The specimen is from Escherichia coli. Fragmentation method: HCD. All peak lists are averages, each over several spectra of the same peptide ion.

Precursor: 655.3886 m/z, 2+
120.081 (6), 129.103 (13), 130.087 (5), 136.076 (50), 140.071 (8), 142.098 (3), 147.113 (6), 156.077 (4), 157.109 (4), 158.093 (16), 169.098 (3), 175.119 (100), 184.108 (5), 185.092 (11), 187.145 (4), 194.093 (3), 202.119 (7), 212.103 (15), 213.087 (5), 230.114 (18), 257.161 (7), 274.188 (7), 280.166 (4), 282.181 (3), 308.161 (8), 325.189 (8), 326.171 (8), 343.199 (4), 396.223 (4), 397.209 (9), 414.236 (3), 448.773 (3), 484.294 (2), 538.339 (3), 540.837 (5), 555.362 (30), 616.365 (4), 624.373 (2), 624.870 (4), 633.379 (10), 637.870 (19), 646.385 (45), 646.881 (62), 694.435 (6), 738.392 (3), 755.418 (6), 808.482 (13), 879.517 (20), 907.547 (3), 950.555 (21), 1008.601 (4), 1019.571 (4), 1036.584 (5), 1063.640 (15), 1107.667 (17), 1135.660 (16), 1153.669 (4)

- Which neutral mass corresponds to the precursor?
  1308.763 Da; that is (m/z − 1.00728) times 2.

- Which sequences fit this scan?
  QTLAANRPAIVR (high)

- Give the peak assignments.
  y1-H2O = 157.109, y1-NH3 = 158.093, int PA = 169.098, y1 = 175.119, a2 = 202.119, b2-H2O = 212.103, b2-NH3 = 213.087, b2 = 230.114, y2-NH3 = 257.161, y2 = 274.188, int PAI = 282.181, b3-H2O = 325.189, b3-NH3 = 326.171, b3 = 343.199, b4-H2O = 396.223, b4-NH3 = 397.209, b4 = 414.236, y8++ = 448.773, y9++ = 484.294, y5-NH3 = 538.339, y10++ = 540.837, y5 = 555.362, parent-H2O++ = 646.385, parent-NH3++ = 646.881, y6-NH3 = 694.435, b7-NH3 = 738.392, b7 = 755.418, y7-NH3 = 808.482, y8-NH3 = 879.517, y9-NH3 = 950.555, a10 = 1008.601, b10-NH3 = 1019.571, b10 = 1036.584, y10-NH3 = 1063.640, a11 = 1107.667, b11 = 1135.660

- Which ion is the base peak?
  What appears at m/z 175.119 is y1, namely the last residue (R), charge 1+.